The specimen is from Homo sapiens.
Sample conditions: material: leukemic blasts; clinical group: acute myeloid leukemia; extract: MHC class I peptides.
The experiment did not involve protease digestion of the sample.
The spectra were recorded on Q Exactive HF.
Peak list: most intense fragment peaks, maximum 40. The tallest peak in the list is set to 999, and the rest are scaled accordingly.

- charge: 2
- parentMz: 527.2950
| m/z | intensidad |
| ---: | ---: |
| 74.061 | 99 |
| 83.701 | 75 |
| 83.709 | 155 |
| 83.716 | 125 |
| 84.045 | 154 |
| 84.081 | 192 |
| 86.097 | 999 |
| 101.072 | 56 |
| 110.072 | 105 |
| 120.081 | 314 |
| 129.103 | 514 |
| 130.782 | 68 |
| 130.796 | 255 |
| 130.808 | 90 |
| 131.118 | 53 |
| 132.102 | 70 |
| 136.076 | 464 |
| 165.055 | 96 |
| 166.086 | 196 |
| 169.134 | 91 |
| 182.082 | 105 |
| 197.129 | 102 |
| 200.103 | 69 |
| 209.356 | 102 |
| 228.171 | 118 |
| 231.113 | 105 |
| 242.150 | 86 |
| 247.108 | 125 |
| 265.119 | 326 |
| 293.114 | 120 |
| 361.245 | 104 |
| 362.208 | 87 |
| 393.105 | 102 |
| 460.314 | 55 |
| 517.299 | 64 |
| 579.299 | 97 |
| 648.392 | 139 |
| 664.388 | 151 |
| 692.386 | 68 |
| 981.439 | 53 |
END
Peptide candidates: {"EYISTVKTL": 0.99}
Mods: none | Chemical formula: C48H80N10O16 | Calculated monoisotopic mass: 1052.5754 Da | Precursor mass error: +0.1 ppm | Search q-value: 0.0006
Marked peaks: 132.102: y1; 361.245: y3; 460.314: y4; 648.392: y6; 293.114: b2; 265.119: a2; 74.061: T immonium; 84.045: E-H2O immonium; 84.081: K-NH3 immonium; 86.097: L/I immonium; 136.076: Y immonium